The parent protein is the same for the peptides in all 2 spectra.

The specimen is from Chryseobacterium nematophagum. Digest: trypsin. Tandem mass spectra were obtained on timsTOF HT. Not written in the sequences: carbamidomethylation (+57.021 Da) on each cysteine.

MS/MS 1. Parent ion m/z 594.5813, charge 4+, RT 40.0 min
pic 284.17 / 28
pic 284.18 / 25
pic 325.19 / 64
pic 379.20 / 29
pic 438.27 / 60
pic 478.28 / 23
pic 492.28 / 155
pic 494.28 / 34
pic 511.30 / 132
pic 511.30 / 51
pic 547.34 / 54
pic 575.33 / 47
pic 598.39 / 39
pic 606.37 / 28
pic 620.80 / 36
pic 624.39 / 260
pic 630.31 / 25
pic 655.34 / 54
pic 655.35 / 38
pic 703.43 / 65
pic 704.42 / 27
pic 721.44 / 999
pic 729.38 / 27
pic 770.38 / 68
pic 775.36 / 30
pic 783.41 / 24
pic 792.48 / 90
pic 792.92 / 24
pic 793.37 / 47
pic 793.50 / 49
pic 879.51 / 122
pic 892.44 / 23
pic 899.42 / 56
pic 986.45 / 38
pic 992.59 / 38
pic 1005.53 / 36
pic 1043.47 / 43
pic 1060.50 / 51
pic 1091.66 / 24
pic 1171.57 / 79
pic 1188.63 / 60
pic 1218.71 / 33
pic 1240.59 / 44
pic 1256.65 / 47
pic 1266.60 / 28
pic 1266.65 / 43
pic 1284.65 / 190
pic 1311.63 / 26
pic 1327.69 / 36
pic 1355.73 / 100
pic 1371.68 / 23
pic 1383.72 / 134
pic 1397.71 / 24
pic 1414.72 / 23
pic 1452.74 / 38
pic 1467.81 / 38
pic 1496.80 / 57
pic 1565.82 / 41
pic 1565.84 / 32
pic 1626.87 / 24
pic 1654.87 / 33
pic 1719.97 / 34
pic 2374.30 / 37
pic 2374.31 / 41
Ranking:
#1 SYKIYDESGKLVLSAPLNIHK (0.99)
Fragment matches: y2 284.17; internal PLN 325.19; b3 379.20; internal PLNI 438.27; internal LNIH 478.28; b4 492.28; y4 511.30; internal PLNIH 575.33; y5 624.39; b5 655.34; y6-NH3 704.42; y6 721.44; b6 770.38; y7 792.48; y8 879.51; b7 899.42; b8 986.45; y9 992.59; b9 1043.47; y10 1091.66; b10 1171.57; a11 1256.65; b11-H2O 1266.65; b11 1284.65; a12 1355.73; b12 1383.72; b13 1496.80; b14-H2O 1565.82; a15 1626.87; b15 1654.87

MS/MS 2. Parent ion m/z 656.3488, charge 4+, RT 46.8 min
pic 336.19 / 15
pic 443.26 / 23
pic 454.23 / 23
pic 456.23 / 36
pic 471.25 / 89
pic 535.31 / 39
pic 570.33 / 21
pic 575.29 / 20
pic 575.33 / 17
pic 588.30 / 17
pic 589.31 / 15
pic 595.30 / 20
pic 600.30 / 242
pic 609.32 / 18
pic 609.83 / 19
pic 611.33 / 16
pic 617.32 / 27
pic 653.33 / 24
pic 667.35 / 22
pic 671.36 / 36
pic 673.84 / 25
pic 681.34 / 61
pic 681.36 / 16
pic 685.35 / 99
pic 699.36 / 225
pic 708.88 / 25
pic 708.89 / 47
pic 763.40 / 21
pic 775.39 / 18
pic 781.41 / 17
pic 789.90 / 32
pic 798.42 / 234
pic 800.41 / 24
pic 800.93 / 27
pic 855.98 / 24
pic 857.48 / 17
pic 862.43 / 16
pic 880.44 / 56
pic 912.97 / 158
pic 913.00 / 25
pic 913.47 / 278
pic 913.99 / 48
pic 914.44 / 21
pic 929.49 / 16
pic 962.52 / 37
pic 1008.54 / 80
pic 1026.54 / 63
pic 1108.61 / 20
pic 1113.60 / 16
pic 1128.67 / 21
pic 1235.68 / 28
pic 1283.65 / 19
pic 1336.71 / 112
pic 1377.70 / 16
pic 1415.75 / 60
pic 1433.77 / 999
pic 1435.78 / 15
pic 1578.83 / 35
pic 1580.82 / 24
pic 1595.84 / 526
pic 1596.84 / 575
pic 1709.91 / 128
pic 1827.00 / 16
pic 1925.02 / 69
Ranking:
#1 DIKNEVVDIYPTQVKDVMTISSK (0.99)
Fragment matches: a4 443.26; b4-NH3 454.23; b4 471.25; y5 535.31; b10(2+) 595.30; b5 600.30; y11-H2O(2+) 609.32; y11-NH3(2+) 609.83; b6-H2O 681.36; b12-H2O(2+) 685.35; b6 699.36; y13-NH3(2+) 708.88; b7-NH3 781.41; y14-H2O(2+) 789.90; b7 798.42; y8-H2O 862.43; y8 880.44; y16(2+) 912.97; b8 913.47; b16(2+) 929.49; y17(2+) 962.52; y9 1008.54; b9 1026.54; y11 1235.68; y12 1336.71; y13-H2O 1415.75; y13 1433.77; y14-H2O 1578.83; y14 1596.84; y15 1709.91

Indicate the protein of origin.
T9SS C-terminal target domain-containing protein (D1632_17690, A0A3M7L7F5).

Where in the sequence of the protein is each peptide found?
DIKNEVVDIYPTQVKDVMTISSK (197-219), SYKIYDESGKLVLSAPLNIHK (224-244).

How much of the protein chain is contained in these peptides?
44/275 residues (16%).